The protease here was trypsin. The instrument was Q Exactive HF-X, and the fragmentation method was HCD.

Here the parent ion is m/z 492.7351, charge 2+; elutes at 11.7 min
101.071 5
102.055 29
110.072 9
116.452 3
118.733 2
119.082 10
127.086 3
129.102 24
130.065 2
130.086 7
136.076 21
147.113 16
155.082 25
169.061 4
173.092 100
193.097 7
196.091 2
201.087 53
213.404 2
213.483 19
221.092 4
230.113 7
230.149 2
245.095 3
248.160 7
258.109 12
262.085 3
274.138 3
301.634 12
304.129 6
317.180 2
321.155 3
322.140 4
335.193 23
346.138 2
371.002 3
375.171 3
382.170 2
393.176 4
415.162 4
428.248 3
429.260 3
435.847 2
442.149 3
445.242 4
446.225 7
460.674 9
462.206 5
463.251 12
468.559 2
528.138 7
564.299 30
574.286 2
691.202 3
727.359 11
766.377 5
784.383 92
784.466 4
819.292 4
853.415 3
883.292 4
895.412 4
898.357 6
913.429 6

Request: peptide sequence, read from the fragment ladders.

Given a precursor m/z of 492.7351 and a charge of 2+, the neutral mass equals 983.456 Da.

Starting from water plus a proton (19.018), the y series reads from the C-terminus:
y1 147.113: +128.095 = K
y2 248.160: +101.047 = T
y3 335.193: +87.033 = S
y4 463.251: +128.058 = Q
y5 564.299: +101.048 = T
y6 727.359: +163.060 = Y
y7 784.383: +57.024 = G
y8 913.429: +129.046 = E
From the final y ion to the whole peptide (MH+): 71.03 = A

b ions, from the N-terminus, starting at a proton (1.007):
b2 201.087: +200.080 = a gap, perhaps A + E
b3 258.109: +57.022 = G

So the match is AEGYTQSTK, and its mass works out to 983.456 Da.

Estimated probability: 99%
Ion assignments: a2 173.092, y7 784.383, b2 201.087, y5 564.299, imm E 102.055, y1-H2O 129.102, y3 335.193, imm Y 136.076, y1 147.113, y4 463.251, b3 258.109, y6 727.359, a3 230.113, y4-NH3 446.225, y1-NH3 130.086, int GY-CO 193.097, y2 248.160, y8 913.429, int GYT-H2O 304.129, y7-H2O 766.377, imm Q 101.071, int GYT 322.140, int GY 221.092, int YTQ 393.176, y8-H2O 895.412, y4-H2O 445.242, y5-NH3^2 274.138, y2-H2O 230.149, y3-H2O 317.180